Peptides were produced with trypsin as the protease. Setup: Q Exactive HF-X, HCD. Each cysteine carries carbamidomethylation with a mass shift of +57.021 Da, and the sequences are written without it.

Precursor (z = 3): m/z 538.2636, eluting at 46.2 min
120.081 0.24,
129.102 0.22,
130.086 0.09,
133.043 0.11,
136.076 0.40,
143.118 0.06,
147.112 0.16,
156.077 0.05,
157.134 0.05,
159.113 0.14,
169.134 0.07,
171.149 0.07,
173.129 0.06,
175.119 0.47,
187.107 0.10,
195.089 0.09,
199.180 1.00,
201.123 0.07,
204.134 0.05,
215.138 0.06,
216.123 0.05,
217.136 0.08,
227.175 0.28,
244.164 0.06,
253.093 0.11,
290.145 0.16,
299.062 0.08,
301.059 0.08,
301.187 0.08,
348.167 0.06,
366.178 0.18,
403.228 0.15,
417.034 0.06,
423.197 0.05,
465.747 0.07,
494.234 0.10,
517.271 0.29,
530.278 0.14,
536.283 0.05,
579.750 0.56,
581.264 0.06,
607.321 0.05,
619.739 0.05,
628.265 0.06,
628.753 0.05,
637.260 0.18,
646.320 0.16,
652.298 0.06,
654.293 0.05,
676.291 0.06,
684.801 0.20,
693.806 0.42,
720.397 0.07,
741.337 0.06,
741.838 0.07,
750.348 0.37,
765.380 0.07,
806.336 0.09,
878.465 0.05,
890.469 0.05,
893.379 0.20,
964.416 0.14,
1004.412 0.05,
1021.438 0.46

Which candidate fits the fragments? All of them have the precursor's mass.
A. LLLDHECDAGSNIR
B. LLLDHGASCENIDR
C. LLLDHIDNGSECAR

Choose B, LLLDHGASCENIDR.

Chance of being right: 0.99
Annotated peaks: {"y1": 175.119, "y2": 290.145, "y3": 403.228, "y4": 517.271, "y5": 646.320, "y6": 806.336, "y7": 893.379, "y8": 964.416, "y9": 1021.438, "y10 2+": 579.750, "y11 2+": 637.260, "y12 2+": 693.806, "y13 2+": 750.348, "b2": 227.175, "b7": 720.397, "y9-NH3": 1004.412, "y11-H2O 2+": 628.265, "y11-NH3 2+": 628.753, "y12-H2O 2+": 684.801, "y13-H2O 2+": 741.337, "y13-NH3 2+": 741.838, "a2": 199.180, "internal-HG": 195.089, "internal-DH": 253.093, "internal-LDH": 366.178, "internal-LDHG": 423.197, "Imm-C(cam)": 133.043}